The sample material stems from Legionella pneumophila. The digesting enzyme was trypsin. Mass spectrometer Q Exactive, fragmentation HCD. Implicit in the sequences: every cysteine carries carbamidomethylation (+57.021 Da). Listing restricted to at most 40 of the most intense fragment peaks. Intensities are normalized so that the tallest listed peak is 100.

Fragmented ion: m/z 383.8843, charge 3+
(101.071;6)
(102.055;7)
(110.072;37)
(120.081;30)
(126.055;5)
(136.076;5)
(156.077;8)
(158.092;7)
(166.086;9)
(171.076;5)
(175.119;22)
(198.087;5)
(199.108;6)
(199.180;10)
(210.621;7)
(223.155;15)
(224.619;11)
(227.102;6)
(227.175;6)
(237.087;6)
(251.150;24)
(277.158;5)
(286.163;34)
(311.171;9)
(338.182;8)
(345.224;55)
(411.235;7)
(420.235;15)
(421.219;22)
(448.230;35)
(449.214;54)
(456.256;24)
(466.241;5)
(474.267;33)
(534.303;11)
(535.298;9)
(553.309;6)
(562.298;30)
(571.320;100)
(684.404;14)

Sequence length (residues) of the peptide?
10 residues long.

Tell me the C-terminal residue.
The residue is arginine (R).

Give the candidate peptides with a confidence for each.
QSIHLPEGLR, 99%

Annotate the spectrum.
y1 at 175.119; y3 at 345.224; y4 at 474.267; y5 at 571.320; y5^2 at 286.163; y6 at 684.404; y7^2 at 411.235; b4 at 466.241; y1-NH3 at 158.092; y4-H2O at 456.256; y5-H2O at 553.309; y5-H2O^2 at 277.158; b2-H2O at 198.087; b3-H2O at 311.171; b4-H2O at 448.230; b4-NH3 at 449.214; b4-H2O^2 at 224.619; b5-NH3 at 562.298; a1 at 101.071; internal PE-CO at 199.108; internal IH-CO at 223.155; internal PE at 227.102; internal IH at 251.150; internal SIH at 338.182; imm E at 102.055; imm H at 110.072

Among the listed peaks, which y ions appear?
y1, y3, y4, y5, y6 and y7.

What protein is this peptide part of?
Bifunctional protein PutA (putA, A0AAN5Q153), residues 9 to 18 (shared; other genes: 1).

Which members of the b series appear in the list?
b4.